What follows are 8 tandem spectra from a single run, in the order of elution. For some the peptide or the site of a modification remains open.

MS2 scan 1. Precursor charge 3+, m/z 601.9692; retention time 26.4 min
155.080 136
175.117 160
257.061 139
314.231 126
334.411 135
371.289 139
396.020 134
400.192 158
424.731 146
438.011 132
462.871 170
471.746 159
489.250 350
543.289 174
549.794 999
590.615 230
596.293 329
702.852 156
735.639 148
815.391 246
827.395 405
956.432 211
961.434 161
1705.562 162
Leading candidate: [Carbamidomethyl]-RADQLADESLESTRR
Confidence: 0.30
Lower-ranked matches: something else - 0.70
Neutral mass: 1802.886 Da
Peak assignments: b7 (827.40); y8++ (489.25); prec-NH3+++ (596.29); b14++ (815.39); b8 (956.43); y1 (175.12); b3 (400.19); y12++ (702.85); y7++ (424.73)

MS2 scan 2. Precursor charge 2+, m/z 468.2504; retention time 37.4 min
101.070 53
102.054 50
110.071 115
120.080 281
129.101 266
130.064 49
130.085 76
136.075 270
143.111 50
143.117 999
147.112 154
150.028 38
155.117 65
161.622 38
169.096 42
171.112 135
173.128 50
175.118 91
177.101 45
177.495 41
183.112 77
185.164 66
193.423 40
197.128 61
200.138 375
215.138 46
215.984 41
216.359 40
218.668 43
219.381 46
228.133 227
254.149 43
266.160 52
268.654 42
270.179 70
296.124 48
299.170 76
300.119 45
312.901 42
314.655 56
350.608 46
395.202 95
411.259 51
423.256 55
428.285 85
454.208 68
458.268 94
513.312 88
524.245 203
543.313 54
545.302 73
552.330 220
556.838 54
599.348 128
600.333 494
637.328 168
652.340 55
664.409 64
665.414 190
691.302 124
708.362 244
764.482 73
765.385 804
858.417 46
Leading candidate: [Carbamidomethyl]-IGALEGYR
Confidence: 0.85
Lower-ranked matches: something else - 0.15
Elemental formula: C41H66N12O13
Theoretical neutral mass: 934.4872 Da
Taxon: Homo sapiens
Neutral mass: 934.486 Da
Peak assignments: a1 (143.12); y7 (765.39); a2 (200.14); imm. Y (136.08); y6 (708.36); b2 (228.13); y4 (524.25); y5 (637.33); b1 (171.11); y3 (395.20); y1 (175.12); b3 (299.17); imm. E (102.05)

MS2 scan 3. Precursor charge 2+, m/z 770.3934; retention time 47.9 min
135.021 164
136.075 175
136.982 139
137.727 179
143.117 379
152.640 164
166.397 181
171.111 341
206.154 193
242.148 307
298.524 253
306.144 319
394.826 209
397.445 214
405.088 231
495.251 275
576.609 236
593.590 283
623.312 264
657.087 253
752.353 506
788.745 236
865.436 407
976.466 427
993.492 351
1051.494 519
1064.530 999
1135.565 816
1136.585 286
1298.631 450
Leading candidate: not identified
Neutral mass: 1538.772 Da

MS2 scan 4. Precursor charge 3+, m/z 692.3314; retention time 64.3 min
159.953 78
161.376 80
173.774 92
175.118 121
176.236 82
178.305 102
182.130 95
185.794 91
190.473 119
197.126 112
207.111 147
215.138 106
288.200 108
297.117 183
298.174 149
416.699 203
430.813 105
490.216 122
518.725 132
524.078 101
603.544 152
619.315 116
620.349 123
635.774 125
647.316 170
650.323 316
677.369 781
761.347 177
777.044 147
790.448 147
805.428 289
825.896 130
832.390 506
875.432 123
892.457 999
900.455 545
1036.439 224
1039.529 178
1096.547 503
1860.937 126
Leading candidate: [Carbamidomethyl]-LQQGYNAM[Oxidation]GFSQGGQFLR
Confidence: 0.65
Lower-ranked matches: something else - 0.35
Neutral mass: 2073.972 Da
Peak assignments: y8 (892.46); y6 (677.37); b7 (832.39); y10 (1096.55); y7 (805.43); b9 (1036.44); y9 (1039.53); b6 (761.35); b5 (647.32); y5 (620.35); y8-NH3 (875.43); y1 (175.12); a5 (619.32); y2 (288.20)

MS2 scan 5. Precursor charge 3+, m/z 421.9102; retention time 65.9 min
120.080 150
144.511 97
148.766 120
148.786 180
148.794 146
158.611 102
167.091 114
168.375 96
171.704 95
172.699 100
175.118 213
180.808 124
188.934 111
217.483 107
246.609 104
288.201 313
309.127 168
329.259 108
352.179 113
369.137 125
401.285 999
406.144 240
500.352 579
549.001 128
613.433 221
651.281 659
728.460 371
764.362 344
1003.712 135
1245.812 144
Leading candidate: [Carbamidomethyl]-HNNLDLVIIR
Confidence: 0.55
Lower-ranked matches: H[Carbamidomethyl]NNLDLVIIR - 0.20; something else - 0.25
The doubt is over which residue is modified.
Neutral mass: 1262.709 Da
Peak assignments (first sequence): y3 (401.29); b5 (651.28); y4 (500.35); y6 (728.46); b6 (764.36); y2 (288.20); b3-NH3 (406.14); y5 (613.43); y1 (175.12); b2 (309.13); a1 (167.09)

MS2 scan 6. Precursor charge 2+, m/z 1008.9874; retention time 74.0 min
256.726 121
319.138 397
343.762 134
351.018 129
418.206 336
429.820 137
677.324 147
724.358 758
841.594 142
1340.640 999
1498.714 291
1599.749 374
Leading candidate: [Carbamidomethyl]-FNVTGTPEQYVPYSTTR
Confidence: 0.40
Lower-ranked matches: something else - 0.60
Neutral mass: 2015.960 Da
Peak assignments: y11 (1340.64); y6 (724.36); b2 (319.14); y14 (1599.75); b3 (418.21); y13 (1498.71); b6 (677.32)

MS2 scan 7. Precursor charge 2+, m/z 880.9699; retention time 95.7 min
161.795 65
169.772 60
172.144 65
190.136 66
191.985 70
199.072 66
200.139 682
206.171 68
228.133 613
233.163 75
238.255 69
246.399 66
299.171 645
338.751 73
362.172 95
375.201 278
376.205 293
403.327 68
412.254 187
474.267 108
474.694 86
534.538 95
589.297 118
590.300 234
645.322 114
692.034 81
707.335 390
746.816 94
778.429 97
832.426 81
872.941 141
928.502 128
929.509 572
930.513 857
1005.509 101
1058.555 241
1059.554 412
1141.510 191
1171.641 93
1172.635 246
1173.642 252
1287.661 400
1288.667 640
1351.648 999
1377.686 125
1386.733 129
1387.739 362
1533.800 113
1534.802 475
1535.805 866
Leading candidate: unknown
Neutral mass: 1759.925 Da

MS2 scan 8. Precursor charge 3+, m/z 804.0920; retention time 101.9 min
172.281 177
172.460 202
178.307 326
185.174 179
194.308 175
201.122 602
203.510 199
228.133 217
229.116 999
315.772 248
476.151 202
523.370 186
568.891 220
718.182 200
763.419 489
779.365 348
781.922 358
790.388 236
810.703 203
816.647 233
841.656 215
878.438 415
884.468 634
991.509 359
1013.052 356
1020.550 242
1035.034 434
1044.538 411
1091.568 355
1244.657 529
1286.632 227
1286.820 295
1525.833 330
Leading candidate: VELSDVQNPAISITENVLH[Carbamidomethyl]FK
Confidence: 0.30
Lower-ranked matches: VELSDVQNPAISITE[Carbamidomethyl]NVLHFK - 0.05; something else - 0.65
The doubt is over which residue is modified.
Neutral mass: 2409.254 Da
Peak assignments (first sequence): b2 (229.12); y15++ (884.47); a2 (201.12); y10 (1244.66); y13++ (763.42); y18++ (1035.03); y8 (1044.54); y17++ (991.51); y19++ (1091.57); y13 (1525.83); internal VQ (228.13)

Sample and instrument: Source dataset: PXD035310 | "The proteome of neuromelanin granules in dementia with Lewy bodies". The sample under study is from Homo sapiens. Proteins were digested with trypsin. Setup: Orbitrap Fusion Lumos, HCD.